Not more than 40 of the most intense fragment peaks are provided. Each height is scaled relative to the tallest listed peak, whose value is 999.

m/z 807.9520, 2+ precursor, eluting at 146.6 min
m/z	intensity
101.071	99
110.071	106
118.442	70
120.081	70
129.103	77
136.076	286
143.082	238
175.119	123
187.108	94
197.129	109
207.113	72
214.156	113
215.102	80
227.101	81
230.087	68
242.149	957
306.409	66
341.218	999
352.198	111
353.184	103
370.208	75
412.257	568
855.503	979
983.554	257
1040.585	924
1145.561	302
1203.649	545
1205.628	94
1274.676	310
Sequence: [+43.0058]-VVVAYGGAPITQQLR
Reliability: 0.90
Calculated monoisotopic mass: 1613.8889 Da
Precursor error: +0.3 ppm
Share of listed intensity explained: 81%
Cleavages seen: 8 of 14
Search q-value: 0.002
Peaks accounted for:
- y1, 175.12
- y7, 855.50
- y9, 983.55
- y10, 1040.59
- y11, 1203.65
- y12, 1274.68
- b1, 143.08
- b2, 242.15
- b3, 341.22
- b4, 412.26
- a2, 214.16
- QQL internal, 370.21
- imm Q, 101.07
- imm Y, 136.08

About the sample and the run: The digestion used trypsin. The spectra were recorded on Q Exactive.